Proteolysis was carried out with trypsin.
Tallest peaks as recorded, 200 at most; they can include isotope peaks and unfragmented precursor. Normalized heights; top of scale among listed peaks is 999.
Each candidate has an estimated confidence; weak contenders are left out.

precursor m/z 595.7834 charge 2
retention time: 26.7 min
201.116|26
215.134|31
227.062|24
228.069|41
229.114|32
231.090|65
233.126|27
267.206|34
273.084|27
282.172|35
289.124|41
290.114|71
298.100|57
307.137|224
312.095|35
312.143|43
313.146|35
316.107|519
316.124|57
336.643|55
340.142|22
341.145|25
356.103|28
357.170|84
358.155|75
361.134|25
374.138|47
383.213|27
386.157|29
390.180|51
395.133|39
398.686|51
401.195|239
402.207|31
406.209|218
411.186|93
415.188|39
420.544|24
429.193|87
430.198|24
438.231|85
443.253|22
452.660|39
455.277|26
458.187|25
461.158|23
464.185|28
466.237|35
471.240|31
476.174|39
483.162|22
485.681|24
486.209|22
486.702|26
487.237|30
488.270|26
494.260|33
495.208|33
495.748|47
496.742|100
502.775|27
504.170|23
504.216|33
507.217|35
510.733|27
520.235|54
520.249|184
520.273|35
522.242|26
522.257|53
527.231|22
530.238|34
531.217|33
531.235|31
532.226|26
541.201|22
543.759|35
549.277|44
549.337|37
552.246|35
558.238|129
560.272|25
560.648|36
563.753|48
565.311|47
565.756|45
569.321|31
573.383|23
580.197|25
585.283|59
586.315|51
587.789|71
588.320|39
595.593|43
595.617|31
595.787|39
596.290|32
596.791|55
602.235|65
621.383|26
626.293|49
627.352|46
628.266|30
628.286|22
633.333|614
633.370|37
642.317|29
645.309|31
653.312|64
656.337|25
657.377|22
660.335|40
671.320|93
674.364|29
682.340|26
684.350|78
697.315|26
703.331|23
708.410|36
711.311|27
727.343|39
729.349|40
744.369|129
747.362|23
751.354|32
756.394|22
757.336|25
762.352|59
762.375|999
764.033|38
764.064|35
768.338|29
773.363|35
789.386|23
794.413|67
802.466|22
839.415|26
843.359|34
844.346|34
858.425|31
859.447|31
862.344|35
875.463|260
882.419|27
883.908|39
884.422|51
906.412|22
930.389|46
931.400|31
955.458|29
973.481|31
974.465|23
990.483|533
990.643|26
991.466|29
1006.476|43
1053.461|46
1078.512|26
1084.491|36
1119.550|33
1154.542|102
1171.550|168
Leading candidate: AEDIELNVC(cam)K [favoured, 70%]; AEDIEINVC(cam)K [outside chance, 30%]
Leucine and isoleucine cannot be told apart here.
Measured neutral mass: 1189.552 Da
Identified fragments (first sequence): 290.114: y2-NH3 | 298.100: b3-H2O | 307.137: y2 | 316.107: b3 | 358.155: internal-EDI | 406.209: y3 | 411.186: b4-H2O | 429.193: b4 | 430.198: b4 isotope | 438.231: y7^2 | 471.240: internal-DIEL | 487.237: y8-NH3^2 | 495.748: y8^2 | 520.249: y4 | 530.238: a5 | 558.238: b5 | 560.272: y9^2 | 595.787: parent^2 | 596.290: parent^2 isotope | 633.333: y5 | 653.312: b6-H2O | 671.320: b6 | 744.369: y6-H2O | 762.375: y6 | 768.338: b7-NH3 | 858.425: y7-NH3 | 875.463: y7 | 884.422: b8 | 990.483: y8